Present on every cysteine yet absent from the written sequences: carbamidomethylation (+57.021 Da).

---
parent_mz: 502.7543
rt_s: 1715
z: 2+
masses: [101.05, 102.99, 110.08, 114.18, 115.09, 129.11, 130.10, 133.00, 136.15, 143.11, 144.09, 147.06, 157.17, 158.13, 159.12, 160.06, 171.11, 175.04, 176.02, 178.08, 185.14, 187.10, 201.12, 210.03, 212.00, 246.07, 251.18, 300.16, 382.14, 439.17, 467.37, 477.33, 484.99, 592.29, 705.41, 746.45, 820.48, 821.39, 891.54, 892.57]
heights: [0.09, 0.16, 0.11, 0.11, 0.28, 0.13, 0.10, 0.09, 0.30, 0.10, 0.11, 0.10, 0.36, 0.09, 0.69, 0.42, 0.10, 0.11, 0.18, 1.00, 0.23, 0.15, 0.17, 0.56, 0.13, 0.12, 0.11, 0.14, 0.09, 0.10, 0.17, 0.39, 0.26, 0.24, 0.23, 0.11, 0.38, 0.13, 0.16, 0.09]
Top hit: LADIDTSGGR, high
Calculated monoisotopic mass: 1003.4934 Da | Precursor error: +0.6 ppm | Matched intensity: 29% | Backbone bonds with an ion: 6 of 9 | Precursor neutral mass: 1003.494 Da | Cleavage: one end was not made by the enzyme
Matched peaks: 175.04 is y1 +R, 477.33 is y5, 592.29 is y6 +D, 705.41 is y7 +I, 820.48 is y8 +D, 891.54 is y9 +A, 185.14 is b2 +LA, 300.16 is b3 +D, 157.17 is a2 or y1-H2O, 821.39 is y8 M+1, 892.57 is y9 M+1

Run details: Protease used: trypsin. Spectra were acquired by HCD fragmentation. The fragment scans are low resolution (about ±0.5 m/z).